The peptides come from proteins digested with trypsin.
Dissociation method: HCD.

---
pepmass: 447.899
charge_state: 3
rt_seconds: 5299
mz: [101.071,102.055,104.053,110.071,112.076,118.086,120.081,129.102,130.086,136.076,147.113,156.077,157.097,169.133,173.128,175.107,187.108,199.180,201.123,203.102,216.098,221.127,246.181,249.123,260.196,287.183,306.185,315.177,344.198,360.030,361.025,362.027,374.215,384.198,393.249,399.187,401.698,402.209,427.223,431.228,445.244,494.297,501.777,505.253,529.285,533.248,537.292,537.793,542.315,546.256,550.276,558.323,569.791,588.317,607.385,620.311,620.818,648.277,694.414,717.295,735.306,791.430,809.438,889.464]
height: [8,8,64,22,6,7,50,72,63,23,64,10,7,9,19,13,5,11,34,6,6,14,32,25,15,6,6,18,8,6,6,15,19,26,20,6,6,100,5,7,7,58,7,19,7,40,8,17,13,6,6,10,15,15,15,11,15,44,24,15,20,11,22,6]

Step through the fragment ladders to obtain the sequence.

Precursor m/z 447.899, charge 3+, neutral mass 1340.675 Da.

For the y series, read from the C-terminus and start from water plus a proton (19.018):
y1 147.113: +128.095 = K
y2 246.181: +99.068 = V
y3 393.249: +147.068 = F
y4 494.297: +101.048 = T
y5 607.385: +113.088 = L/I
y6 694.414: +87.029 = S
y7 809.438: +115.024 = D
What is left from the last y ion to MH+: 532.24 = an open gap

b ions, from the N-terminus, starting at a proton (1.007):
b? 315.177: +314.170 = a gap, perhaps K + W
b? 402.209: +87.032 = S
b? 533.248: +131.039 = M
b? 648.277: +115.029 = D
b? 735.306: +87.029 = S

So far the sequence reads {314.170}SMDSLTFVK, with masses in place of the unread parts. Leu and Ile weigh the same, so both are written L.

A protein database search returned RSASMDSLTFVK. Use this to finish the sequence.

RSA weighs 314.170, for the gap of 314.170.
Peptide mass: 1340.676 Da (calculated).

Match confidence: 99%
Matched peaks: 104.053 is imm M, 120.081 is imm F, 129.102 is y1-H2O, 130.086 is y1-NH3, 147.113 is y1, 173.128 is int(SL-CO), 201.123 is int(SL), 221.127 is int(TF-CO), 246.181 is y2, 249.123 is int(TF), 287.183 is a3, 315.177 is b3, 374.215 is a4, 384.198 is b4-H2O, 393.249 is y3, 402.209 is b4, 494.297 is y4, 505.253 is y9-H2O++, 533.248 is b5, 607.385 is y5, 648.277 is b6, 694.414 is y6, 717.295 is b7-H2O, 735.306 is b7, 791.430 is y7-H2O, 809.438 is y7